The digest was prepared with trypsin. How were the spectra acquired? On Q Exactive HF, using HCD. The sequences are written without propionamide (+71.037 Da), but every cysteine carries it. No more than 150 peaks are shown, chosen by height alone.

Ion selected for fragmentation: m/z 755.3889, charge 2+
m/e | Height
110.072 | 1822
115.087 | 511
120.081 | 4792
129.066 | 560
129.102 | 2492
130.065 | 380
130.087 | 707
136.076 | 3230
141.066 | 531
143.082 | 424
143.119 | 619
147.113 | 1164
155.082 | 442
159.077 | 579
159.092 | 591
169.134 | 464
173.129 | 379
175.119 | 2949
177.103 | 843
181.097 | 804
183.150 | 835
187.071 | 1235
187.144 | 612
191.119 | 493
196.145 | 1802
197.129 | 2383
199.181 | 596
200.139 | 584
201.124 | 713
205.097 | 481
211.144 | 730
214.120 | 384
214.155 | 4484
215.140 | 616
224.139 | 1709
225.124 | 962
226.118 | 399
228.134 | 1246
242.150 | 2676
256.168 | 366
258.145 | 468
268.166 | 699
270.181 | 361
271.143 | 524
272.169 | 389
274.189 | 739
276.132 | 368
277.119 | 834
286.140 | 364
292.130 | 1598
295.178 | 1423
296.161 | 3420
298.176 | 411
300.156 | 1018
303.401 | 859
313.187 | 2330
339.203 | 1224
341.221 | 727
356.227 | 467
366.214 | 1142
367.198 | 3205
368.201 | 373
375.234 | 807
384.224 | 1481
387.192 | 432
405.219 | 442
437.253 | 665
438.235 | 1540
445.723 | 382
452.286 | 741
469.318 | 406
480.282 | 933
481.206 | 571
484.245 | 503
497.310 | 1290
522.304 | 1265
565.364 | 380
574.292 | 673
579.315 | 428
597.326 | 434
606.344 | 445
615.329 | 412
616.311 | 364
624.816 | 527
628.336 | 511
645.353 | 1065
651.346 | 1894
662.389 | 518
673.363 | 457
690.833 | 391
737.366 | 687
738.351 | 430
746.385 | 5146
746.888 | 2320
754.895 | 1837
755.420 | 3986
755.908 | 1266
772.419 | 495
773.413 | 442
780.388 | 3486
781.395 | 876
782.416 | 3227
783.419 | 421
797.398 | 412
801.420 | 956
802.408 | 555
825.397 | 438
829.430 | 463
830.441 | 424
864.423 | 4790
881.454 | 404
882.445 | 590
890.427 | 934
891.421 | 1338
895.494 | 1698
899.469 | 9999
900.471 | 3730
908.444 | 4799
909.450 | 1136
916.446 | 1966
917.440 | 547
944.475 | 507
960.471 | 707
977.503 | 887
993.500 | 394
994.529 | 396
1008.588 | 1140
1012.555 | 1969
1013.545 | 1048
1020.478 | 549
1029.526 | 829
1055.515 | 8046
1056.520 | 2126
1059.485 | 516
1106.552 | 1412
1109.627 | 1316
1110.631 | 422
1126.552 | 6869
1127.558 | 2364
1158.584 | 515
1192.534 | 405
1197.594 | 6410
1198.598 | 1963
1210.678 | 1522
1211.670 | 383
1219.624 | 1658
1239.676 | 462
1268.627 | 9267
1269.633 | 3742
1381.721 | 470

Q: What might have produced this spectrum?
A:
#1 QLAAAFQEEFTVR [99%]

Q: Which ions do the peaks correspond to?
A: y11 1268.63; y8 1055.52; y9 1126.55; y10 1197.59; precursor-H2O^2 746.39; y7 908.44; F immonium 120.08; a2 214.16; y11 iso1 1269.63; y6 780.39; b3-NH3 296.16; b4-NH3 367.20; y1 175.12; b2 242.15; y9 iso1 1127.56; b3 313.19; precursor-H2O^2 iso1 746.89; y8 iso1 1056.52; y10 iso1 1198.60; y5 651.35; b2-H2O 224.14; b5-NH3 438.24; b4 384.22; b3-H2O 295.18; y7-NH3 891.42; y4 522.30; b4-H2O 366.21; y7 iso1 909.45; b2-NH3 225.12; y6 iso1 781.40; internal EF 277.12; y3 375.23; y2 274.19; internal TV 201.12; b5-H2O 437.25; internal AA-CO 115.09; y12 1381.72; a4 356.23; internal AA 143.08; internal AAA 214.12; y7-H2O^2 445.72; internal TV-CO 173.13; b4-NH3 iso1 368.20; internal FQ 276.13; internal LAA 256.17

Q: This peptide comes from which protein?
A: RNA-binding protein FXR2 (FXR2, P51116), residues 224 to 236.

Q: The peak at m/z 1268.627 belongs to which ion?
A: m/z 1268.627, ion y11, the last 11 residues (AAAFQEEFTVR), charge 1+.

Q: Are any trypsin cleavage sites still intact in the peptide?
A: No missed sites.

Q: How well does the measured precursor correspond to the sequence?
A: Theory gives m/z 755.3884; the error is then +0.6 ppm.